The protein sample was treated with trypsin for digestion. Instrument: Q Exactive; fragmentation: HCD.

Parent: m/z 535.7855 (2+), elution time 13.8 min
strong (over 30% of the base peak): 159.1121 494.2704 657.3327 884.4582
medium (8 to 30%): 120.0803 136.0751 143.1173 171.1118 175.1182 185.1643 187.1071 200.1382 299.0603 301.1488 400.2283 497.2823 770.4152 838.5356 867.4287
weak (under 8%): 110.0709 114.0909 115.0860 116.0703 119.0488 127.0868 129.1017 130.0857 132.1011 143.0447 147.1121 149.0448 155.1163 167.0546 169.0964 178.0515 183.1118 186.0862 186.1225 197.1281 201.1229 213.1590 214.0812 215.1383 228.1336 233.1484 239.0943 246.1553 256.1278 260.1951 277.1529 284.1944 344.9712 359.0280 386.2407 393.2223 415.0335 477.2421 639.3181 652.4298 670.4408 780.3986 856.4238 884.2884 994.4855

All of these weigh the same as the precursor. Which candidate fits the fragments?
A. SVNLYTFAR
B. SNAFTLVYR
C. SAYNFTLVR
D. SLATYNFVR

A fits best. Looking at matched b and y ions, we get 9 for A, 1 for B, 1 for C and 2 for D.

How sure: near certain
Annotation: 120.0803 = imm. F; 136.0751 = imm. Y; 159.1121 = a2; 169.0964 = b2-18; 175.1182 = y1; 187.1071 = b2; 200.1382 = internal-NL-28; 228.1336 = internal-NL; 246.1553 = y2; 277.1529 = internal-LY; 301.1488 = b3; 393.2223 = y3; 477.2421 = y4-17; 494.2704 = y4; 639.3181 = y5-18; 657.3327 = y5; 770.4152 = y6; 867.4287 = y7-17; 884.4582 = y7